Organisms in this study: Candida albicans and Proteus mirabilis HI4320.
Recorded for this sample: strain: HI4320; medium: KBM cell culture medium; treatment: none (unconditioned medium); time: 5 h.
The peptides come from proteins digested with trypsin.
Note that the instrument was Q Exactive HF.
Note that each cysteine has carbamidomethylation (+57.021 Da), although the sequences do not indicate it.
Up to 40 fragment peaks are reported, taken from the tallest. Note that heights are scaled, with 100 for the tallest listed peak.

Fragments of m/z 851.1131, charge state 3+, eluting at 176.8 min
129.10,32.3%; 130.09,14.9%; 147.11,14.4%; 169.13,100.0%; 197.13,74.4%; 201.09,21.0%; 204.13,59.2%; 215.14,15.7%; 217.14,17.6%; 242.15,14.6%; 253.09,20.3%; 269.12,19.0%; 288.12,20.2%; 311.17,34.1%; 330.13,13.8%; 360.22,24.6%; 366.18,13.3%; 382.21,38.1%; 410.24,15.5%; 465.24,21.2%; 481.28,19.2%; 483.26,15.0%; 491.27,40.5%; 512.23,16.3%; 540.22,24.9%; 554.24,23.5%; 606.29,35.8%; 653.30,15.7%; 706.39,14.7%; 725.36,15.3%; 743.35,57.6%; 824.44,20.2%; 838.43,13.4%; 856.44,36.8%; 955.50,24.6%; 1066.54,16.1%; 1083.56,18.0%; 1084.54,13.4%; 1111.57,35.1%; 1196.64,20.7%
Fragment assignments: 129.10 is y_1-H2O+ | 130.09 is y_1-NH3+ | 147.11 is y_1+ | 169.13 is a_2+ | 197.13 is b_2+ | 201.09 is internal AE | 204.13 is y_2+ | 215.14 is internal TL | 242.15 is internal LQ | 253.09 is internal HD | 288.12 is internal ESA | 311.17 is internal PVN | 360.22 is y_4+ | 366.18 is internal IHD | 382.21 is internal PVNA | 410.24 is b_4+ | 465.24 is internal VIHD | 481.28 is b_5+ | 483.26 is internal PVNAT | 491.27 is y_5+ | 606.29 is y_6+ | 743.35 is y_7+ | 824.44 is b_8+ | 838.43 is y_8-H2O+ | 856.44 is y_8+ | 955.50 is y_9+ | 1066.54 is y_10-NH3+ | 1083.56 is y_10+ | 1111.57 is b_11+ | 1196.64 is y_11+
Top candidate: VPVNATLESAELMLQVIHDMGVGK - 0.99
Modified residues: none
Calculated mass: 2550.3186 Da
Precursor error: -0.4 ppm
Matched intensity: 84%
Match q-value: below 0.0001
Protein's organism: Proteus mirabilis
Order not shown by the fragments: V1-P2, V3-N4, T6-E8, S9-E11, L12-M13, G21-V22